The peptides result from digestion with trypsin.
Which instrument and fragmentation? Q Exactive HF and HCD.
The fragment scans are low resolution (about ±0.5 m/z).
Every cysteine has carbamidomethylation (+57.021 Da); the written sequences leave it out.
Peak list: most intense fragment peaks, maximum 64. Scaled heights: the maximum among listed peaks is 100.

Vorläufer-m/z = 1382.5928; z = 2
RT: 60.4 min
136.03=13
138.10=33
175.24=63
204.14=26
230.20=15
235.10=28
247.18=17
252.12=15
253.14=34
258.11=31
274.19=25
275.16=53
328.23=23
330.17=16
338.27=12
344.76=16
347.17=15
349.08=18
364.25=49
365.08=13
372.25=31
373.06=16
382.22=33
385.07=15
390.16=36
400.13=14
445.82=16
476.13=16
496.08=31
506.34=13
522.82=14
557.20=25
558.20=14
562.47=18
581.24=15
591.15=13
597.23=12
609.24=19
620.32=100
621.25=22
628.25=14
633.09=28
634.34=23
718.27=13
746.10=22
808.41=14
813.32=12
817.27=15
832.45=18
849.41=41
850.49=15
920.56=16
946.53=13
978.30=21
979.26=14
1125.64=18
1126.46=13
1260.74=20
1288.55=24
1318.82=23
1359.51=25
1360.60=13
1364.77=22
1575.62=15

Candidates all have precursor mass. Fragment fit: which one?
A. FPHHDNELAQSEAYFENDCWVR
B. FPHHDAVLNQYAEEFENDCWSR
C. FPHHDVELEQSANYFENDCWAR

A (FPHHDNELAQSEAYFENDCWVR). Matched b and y ions by option: 12 for A, 4 for B and 4 for C.

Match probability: 99%
Assignments: 175.24 y1+ +R | 274.19 y2+ +V | 620.32 y4+ +CW | 849.41 y6+ +ND | 978.30 y7+ +E | 1125.64 y8+ +F | 1288.55 y9+ +Y | 1359.51 y10+ +A | 1575.62 y12+ +SE | 1260.74 y20++ | 382.22 b3+ +FPH | 634.34 b5+ +HD | 718.27 y5-NH3+ | 832.45 y6-NH3+ | 364.25 b3-H2O+ | 136.03 imm Y | 365.08 b3-H2O+ M+1 | 621.25 y4+ M+1 | 850.49 y6+ M+1 | 979.26 y7+ M+1 | 1126.46 y8+ M+1 | 1360.60 y10+ M+1